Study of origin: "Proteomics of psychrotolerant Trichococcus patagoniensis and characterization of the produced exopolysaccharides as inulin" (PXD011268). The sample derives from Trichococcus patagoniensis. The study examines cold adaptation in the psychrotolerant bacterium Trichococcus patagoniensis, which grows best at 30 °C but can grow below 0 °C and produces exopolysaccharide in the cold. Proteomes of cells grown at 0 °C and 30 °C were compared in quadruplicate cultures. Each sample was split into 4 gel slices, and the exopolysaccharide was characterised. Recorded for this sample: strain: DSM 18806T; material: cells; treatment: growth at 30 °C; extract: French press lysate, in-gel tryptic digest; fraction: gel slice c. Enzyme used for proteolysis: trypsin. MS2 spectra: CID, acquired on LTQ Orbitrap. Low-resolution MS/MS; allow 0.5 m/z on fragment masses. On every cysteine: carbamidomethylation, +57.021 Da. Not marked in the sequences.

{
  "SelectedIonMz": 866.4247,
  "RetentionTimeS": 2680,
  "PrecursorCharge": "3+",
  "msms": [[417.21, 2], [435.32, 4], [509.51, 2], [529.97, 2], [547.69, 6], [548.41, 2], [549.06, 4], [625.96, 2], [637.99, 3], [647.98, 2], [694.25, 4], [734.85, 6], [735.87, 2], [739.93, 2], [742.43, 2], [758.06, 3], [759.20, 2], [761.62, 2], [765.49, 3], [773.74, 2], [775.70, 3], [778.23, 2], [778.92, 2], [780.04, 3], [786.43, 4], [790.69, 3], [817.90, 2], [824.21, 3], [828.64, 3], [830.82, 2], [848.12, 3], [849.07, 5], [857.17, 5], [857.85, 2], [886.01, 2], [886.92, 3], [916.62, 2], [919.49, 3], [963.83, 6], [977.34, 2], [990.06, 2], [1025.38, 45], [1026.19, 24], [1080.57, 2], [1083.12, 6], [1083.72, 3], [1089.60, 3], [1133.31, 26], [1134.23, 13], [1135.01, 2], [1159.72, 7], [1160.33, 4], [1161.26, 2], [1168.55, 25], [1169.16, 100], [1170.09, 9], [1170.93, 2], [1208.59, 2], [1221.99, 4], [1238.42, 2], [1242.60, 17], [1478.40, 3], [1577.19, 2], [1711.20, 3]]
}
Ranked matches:
* IFATDPDLFVLDEPTTGMDKESR - secure
Mods: none | Elemental formula: C114H177N27O40S | Intensity explained: 55% | Bonds covered: 8 of 22 | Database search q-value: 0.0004 | Protein match: Zinc transport system ATP-binding protein (C8U37_10355, A0A2T5IPB9) | Location: 151-173 | Neutral mass: 2596.252 Da | Order not fixed by the main ion series: P6-D7, L8-G17, M18-E21, S22-R23
Peaks accounted for: 548.41 b5, 742.43 b7-H2O, 765.49 y6, 919.49 y16++, 1025.38 y18++, 1083.12 y19++, 1133.31 y20++, 1168.55 b21++, 1169.16 y21++, 1242.60 y22++